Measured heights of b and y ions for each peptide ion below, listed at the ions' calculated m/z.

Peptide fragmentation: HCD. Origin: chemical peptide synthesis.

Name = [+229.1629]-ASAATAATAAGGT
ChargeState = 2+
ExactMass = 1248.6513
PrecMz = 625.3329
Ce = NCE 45
m/e | Intensity | assignment
:-: | :-: | :-:
120.066 | 6 | y(1)
177.087 | 4 | y(2)
301.207 | 15 | b(1)
388.239 | 17 | b(2)
459.276 | 42 | b(3)
530.314 | 74 | b(4)
631.361 | 100 | b(5)
702.398 | 60 | b(6)
773.435 | 30 | b(7)
874.483 | 6 | b(8)
945.520 | 1 | b(9)

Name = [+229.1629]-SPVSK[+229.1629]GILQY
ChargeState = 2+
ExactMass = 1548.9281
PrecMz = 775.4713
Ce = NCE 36
m/e | Intensity | assignment
:-: | :-: | :-:
182.081 | 2 | y(1)
310.140 | 4 | y(2)
317.202 | 81 | b(1)
414.255 | 2 | b(2)
423.224 | 2 | y(3)
479.310 | 18 | b(5)++
507.821 | 62 | b(6)++
513.323 | 20 | b(3)
564.363 | 100 | b(7)++
600.355 | 12 | b(4)
617.374 | 11 | y(9)++
620.905 | 70 | b(8)++
684.934 | 53 | b(9)++
950.587 | 8 | y(6)
957.613 | 2 | b(5)
1014.635 | 7 | b(6)
1037.619 | 16 | y(7)
1127.719 | 6 | b(7)
1136.688 | 3 | y(8)
1233.740 | 37 | y(9)
1240.803 | 4 | b(8)

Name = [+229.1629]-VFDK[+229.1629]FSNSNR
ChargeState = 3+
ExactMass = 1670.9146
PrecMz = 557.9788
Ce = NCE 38
m/e | Intensity | assignment
:-: | :-: | :-:
175.119 | 54 | y(1)
289.162 | 5 | y(2)
329.239 | 35 | b(1)
376.194 | 5 | y(3)
474.800 | 35 | b(4)++
476.307 | 8 | b(2)
490.237 | 6 | y(4)
541.301 | 100 | y(7)++
548.334 | 40 | b(5)++
577.269 | 14 | y(5)
591.334 | 64 | b(3)
591.850 | 25 | b(6)++
598.815 | 10 | y(8)++
648.871 | 38 | b(7)++
672.349 | 55 | y(9)++
692.387 | 18 | b(8)++
724.337 | 9 | y(6)
749.409 | 52 | b(9)++
1343.691 | 5 | y(9)

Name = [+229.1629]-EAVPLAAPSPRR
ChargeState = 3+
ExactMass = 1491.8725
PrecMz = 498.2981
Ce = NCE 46
m/e | Intensity | assignment
:-: | :-: | :-:
175.119 | 30 | y(1)
214.640 | 2 | y(3)++
306.682 | 6 | y(5)++
331.220 | 6 | y(2)
342.201 | 3 | y(6)++
359.213 | 21 | b(1)
377.720 | 1 | y(7)++
428.273 | 3 | y(3)
430.250 | 62 | b(2)
482.788 | 3 | y(9)++
515.305 | 1 | y(4)
529.318 | 100 | b(3)
612.358 | 7 | y(5)
626.371 | 5 | b(4)
683.395 | 3 | y(6)
739.455 | 11 | b(5)
754.432 | 4 | y(7)
810.492 | 2 | b(6)
867.516 | 1 | y(8)
964.569 | 3 | y(9)

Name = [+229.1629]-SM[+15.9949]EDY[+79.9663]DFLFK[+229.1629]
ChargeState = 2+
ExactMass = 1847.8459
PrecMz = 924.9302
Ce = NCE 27
m/e | Intensity | assignment
:-: | :-: | :-:
317.202 | 26 | b(1)
376.276 | 100 | y(1)
464.238 | 17 | b(2)
523.344 | 53 | y(2)
593.280 | 15 | b(3)
636.428 | 13 | y(3)
708.307 | 42 | b(4)
783.497 | 81 | y(4)
898.524 | 7 | y(5)
951.337 | 5 | b(5)
1066.364 | 37 | b(6)
1141.553 | 26 | y(6)
1213.432 | 6 | b(7)
1256.580 | 7 | y(7)
1326.516 | 16 | b(8)
1385.623 | 4 | y(8)
1473.585 | 16 | b(9)

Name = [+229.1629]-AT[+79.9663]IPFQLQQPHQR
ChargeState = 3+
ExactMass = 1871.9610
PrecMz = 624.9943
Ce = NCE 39
m/e | Intensity | assignment
:-: | :-: | :-:
175.119 | 31 | y(1)
220.622 | 5 | y(3)++
269.148 | 11 | y(4)++
301.207 | 20 | b(1)
303.178 | 18 | y(2)
440.236 | 15 | y(3)
453.749 | 2 | y(7)++
482.221 | 23 | b(2)
537.289 | 100 | y(4)
595.305 | 59 | b(3)
665.348 | 26 | y(5)
692.358 | 2 | b(4)
793.406 | 36 | y(6)
839.427 | 18 | b(5)
906.490 | 28 | y(7)
967.485 | 10 | b(6)
1034.549 | 11 | y(8)
1181.617 | 4 | y(9)

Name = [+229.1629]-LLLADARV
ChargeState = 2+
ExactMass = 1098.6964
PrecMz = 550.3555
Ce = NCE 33
m/e | Intensity | assignment
:-: | :-: | :-:
118.086 | 1 | y(1)
343.254 | 12 | b(1)
345.224 | 100 | y(3)
456.338 | 8 | b(2)
491.816 | 1 | b(7)++
531.289 | 1 | y(5)
569.422 | 6 | b(3)
640.460 | 3 | b(4)
644.373 | 2 | y(6)
755.486 | 37 | b(5)
826.524 | 1 | b(6)

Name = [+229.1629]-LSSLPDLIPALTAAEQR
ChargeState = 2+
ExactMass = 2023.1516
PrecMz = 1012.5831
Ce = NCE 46
m/e | Intensity | assignment
:-: | :-: | :-:
175.119 | 47 | y(1)
303.178 | 58 | y(2)
343.254 | 85 | b(1)
430.286 | 100 | b(2)
432.220 | 4 | y(3)
503.257 | 8 | y(4)
517.318 | 99 | b(3)
574.294 | 9 | y(5)
630.402 | 39 | b(4)
675.342 | 5 | y(6)
788.426 | 3 | y(7)
842.482 | 53 | b(6)
859.463 | 2 | y(8)
955.566 | 10 | b(7)
956.516 | 20 | y(9)
1068.650 | 4 | b(8)
1069.600 | 3 | y(10)
1182.684 | 13 | y(11)
1297.711 | 1 | y(12)
1394.764 | 5 | y(13)

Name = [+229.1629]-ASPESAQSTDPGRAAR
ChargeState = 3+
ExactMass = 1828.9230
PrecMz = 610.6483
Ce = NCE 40
m/e | Intensity | assignment
:-: | :-: | :-:
175.119 | 17 | y(1)
301.207 | 6 | b(1)
314.188 | 100 | y(6)++
317.193 | 3 | y(3)
388.239 | 10 | b(2)
608.805 | 1 | y(12)++
614.335 | 10 | b(4)
627.369 | 16 | y(6)
701.367 | 8 | b(5)
757.376 | 1 | b(13)++
765.369 | 1 | y(15)++
772.404 | 7 | b(6)
828.413 | 2 | b(15)++
900.462 | 3 | b(7)
930.475 | 1 | y(9)
987.494 | 1 | b(8)
1203.569 | 12 | b(10)

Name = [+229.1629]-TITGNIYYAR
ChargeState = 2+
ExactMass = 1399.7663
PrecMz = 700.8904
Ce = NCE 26
m/e | Intensity | assignment
:-: | :-: | :-:
175.119 | 100 | y(1)
246.156 | 11 | y(2)
331.218 | 82 | b(1)
409.219 | 14 | y(3)
444.302 | 56 | b(2)
545.350 | 27 | b(3)
572.283 | 15 | y(4)
602.371 | 8 | b(4)
685.367 | 9 | y(5)
716.414 | 51 | b(5)
829.498 | 88 | b(6)
856.431 | 41 | y(7)
957.479 | 82 | y(8)
992.561 | 84 | b(7)
1070.563 | 86 | y(9)
1155.625 | 42 | b(8)
1226.662 | 54 | b(9)

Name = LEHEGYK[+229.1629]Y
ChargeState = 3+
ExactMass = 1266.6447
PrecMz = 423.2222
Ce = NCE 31
m/e | Intensity | assignment
:-: | :-: | :-:
182.081 | 80 | y(1)
243.134 | 3 | b(2)
380.193 | 32 | b(3)
509.235 | 14 | b(4)
513.266 | 8 | y(6)++
539.339 | 100 | y(2)
543.793 | 30 | b(7)++
566.257 | 31 | b(5)
577.788 | 6 | y(7)++
702.402 | 6 | y(3)
729.320 | 11 | b(6)
759.424 | 19 | y(4)
888.466 | 18 | y(5)